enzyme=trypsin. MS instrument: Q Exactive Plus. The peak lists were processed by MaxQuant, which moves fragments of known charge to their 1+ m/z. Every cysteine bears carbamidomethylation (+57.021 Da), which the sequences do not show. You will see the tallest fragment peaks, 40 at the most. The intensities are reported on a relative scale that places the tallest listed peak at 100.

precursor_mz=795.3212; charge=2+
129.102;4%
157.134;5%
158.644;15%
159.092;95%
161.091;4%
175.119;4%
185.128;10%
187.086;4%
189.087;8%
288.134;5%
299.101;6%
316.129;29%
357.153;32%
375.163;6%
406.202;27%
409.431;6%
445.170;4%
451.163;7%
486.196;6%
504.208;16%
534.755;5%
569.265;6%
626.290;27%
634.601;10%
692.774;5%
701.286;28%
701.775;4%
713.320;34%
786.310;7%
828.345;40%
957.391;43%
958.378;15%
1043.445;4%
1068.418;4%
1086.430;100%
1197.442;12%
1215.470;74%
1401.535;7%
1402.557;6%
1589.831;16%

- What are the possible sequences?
  1. STWEEEDSGYGSSR: 0.99

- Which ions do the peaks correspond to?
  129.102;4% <?>
157.134;5% <?>
158.644;15% <?>
159.092;95% <Imm-W>
161.091;4% <a2>
175.119;4% <y1>
185.128;10% <?>
187.086;4% <?>
189.087;8% <b2>
288.134;5% <int(TW)>
299.101;6% <?>
316.129;29% <int(WE)>
357.153;32% <b3-H2O>
375.163;6% <b3>
406.202;27% <y4>
409.431;6% <?>
445.170;4% <int(WEE)>
451.163;7% <?>
486.196;6% <b4-H2O>
504.208;16% <b4>
534.755;5% <?>
569.265;6% <y5>
626.290;27% <y6>
634.601;10% <?>
692.774;5% <y12-NH3^2>
701.286;28% <y12^2>
701.775;4% <?>
713.320;34% <y7>
786.310;7% <prec-H2O^2>
828.345;40% <y8>
957.391;43% <y9>
958.378;15% <?>
1043.445;4% <?>
1068.418;4% <y10-H2O>
1086.430;100% <y10>
1197.442;12% <y11-H2O>
1215.470;74% <y11>
1401.535;7% <y12>
1402.557;6% <?>
1589.831;16% <?>

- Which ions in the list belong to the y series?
  y1, y4, y5, y6, y7, y8, y9, y10, y11 and y12.

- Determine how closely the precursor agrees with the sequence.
  Calculation gives m/z 795.3212, hence an error of +0.1 ppm.